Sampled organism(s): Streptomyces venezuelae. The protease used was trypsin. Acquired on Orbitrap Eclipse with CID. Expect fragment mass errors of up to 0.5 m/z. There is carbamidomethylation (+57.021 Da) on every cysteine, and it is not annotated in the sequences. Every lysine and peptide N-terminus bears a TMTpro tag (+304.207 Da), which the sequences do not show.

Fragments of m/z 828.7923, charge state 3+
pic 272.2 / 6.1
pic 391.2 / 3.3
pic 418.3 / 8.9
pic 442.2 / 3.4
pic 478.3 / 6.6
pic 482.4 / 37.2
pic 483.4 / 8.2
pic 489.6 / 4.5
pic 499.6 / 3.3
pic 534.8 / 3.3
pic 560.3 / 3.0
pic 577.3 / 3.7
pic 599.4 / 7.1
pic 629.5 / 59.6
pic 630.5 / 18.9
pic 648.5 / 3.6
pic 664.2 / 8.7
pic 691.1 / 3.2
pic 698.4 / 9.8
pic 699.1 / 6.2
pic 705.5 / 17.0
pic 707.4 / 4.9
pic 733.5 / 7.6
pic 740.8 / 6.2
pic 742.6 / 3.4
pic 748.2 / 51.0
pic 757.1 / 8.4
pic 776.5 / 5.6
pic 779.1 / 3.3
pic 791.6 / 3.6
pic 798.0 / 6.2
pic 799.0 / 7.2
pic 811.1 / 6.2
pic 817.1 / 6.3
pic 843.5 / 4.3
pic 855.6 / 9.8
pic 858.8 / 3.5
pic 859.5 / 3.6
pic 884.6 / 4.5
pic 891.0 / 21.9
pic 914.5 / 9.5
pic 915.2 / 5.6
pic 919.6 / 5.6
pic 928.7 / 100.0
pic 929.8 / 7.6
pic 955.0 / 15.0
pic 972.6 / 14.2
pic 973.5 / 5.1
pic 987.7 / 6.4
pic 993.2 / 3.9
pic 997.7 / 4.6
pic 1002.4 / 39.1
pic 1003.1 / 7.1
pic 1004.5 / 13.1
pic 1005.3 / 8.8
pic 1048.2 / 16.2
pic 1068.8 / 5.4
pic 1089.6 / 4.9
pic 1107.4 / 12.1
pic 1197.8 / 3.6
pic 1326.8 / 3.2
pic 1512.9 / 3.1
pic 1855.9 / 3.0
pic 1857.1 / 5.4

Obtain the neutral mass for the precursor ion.
A neutral mass of 2483.355 Da follows from (m/z − 1.00728) × 3.

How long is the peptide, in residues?
Its length is 21 residues.

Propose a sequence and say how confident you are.
#1 IAAGGPILAEESVEDVFPLPR (prob. 0.99)

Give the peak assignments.
272.2 y2, 482.4 y4, 629.5 y5, 843.5 y7, 972.6 y8, 418.3 b1, 489.6 b2, 560.3 b3, 884.6 b7, 997.7 b8, 1068.8 b9, 1197.8 b10, 1326.8 b11, 664.2 b11 2+, 707.4 b12 2+, 1512.9 b13, 757.1 b13 2+, 1855.9 b16, 928.7 b16 2+, 1002.4 b17 2+, 1107.4 b19 2+, 698.4 b12-H2O 2+, 748.2 b13-H2O 2+, 919.6 b16-H2O 2+, 993.2 b17-H2O 2+, 483.4 y4 isotope, 630.5 y5 isotope, 973.5 y8 isotope

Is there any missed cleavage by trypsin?
Missed cleavages: none.

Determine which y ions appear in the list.
y2, y4, y5, y7 and y8.